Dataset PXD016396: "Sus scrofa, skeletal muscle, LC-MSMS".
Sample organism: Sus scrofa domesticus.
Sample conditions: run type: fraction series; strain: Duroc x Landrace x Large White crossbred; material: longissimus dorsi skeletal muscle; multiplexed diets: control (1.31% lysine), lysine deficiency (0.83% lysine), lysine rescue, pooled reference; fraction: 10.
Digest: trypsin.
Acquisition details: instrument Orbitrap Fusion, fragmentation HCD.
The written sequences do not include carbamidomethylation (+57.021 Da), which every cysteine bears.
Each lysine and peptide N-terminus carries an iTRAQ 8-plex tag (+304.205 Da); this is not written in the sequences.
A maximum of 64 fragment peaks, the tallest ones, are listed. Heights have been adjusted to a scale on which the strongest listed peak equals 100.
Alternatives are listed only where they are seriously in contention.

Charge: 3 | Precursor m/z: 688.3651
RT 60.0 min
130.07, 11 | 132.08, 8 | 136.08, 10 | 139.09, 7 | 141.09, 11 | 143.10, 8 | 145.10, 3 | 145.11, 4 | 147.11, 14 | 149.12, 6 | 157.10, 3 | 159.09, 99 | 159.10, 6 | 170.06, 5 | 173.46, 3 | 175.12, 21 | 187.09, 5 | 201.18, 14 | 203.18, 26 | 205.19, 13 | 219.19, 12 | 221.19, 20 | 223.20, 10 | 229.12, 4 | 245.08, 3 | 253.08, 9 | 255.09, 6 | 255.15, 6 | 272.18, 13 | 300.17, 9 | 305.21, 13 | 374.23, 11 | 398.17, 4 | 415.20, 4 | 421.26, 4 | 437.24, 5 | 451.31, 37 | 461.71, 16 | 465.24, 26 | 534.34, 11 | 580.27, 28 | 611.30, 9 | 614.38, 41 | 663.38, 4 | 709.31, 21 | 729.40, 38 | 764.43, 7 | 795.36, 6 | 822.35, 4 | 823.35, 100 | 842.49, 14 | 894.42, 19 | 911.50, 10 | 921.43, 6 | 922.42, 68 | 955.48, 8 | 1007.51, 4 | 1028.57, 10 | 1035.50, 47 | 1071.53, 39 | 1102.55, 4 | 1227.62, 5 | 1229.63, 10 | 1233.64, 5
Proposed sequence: CDENVLWLDYK
Match probability: 0.99
Monoisotopic mass: 2062.0655 Da; Intensity explained: 58%; Bond coverage: 10 of 10; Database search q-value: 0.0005; Protein: Pyruvate kinase (PKM, A0A0B8S031); Taxon: Sus scrofa; Measured neutral mass: 2062.073 Da
Fragment ions: 823.35 b4, 159.09 W immonium, 922.42 b5, 1035.50 b6, 614.38 y2, 729.40 y3, 451.31 y1, 580.27 b2, 465.24 b1, 709.31 b3, 894.42 a5, 842.49 y4, 136.08 Y immonium, 1028.57 y5, 795.36 a4, 437.24 a1, 1007.51 a6, 415.20 int. WLD, 229.12 int. LD, 245.08 int. DE